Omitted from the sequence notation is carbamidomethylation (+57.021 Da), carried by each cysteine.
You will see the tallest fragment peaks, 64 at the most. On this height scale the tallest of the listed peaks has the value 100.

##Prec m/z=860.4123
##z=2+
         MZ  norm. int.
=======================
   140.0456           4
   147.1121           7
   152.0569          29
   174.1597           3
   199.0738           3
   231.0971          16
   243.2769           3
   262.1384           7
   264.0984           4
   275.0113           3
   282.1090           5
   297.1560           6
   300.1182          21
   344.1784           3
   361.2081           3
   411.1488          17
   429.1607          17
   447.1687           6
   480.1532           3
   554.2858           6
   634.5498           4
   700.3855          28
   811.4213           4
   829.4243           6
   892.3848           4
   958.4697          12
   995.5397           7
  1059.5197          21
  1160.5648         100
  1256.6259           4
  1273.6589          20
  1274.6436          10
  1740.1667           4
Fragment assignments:
147.1121 → y1 +K
262.1384 → y2 +D
361.2081 → y3 +V
700.3855 → y6 +PLE
829.4243 → y7 +E
958.4697 → y8 +E
1059.5197 → y9 +T
1160.5648 → y10 +T
1273.6589 → y11 +I
447.1687 → b4
344.1784 → y3-NH3
811.4213 → y7-H2O
1256.6259 → y11-NH3
199.0738 → b2-H2O
300.1182 → b3-H2O
429.1607 → b4-H2O
231.0971 → int TE
Sequence: ESTEITTEEPLEVDK [almost certain]
Molecular formula: C72H118N16O32 | Calculated monoisotopic mass: 1718.8098 Da | Backbone bonds with an ion: 9 of 14 | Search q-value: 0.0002

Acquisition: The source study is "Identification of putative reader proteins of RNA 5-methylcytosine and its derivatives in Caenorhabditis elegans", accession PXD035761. Sampled organism(s): Caenorhabditis elegans. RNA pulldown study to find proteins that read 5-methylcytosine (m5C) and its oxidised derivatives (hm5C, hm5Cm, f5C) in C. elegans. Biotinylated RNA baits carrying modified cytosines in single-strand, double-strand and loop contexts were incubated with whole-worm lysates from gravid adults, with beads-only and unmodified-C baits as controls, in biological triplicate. Digestion was done with trypsin. Instrument for these spectra: Q Exactive. The software merged each recognised isotope cluster into one peak at charge 1.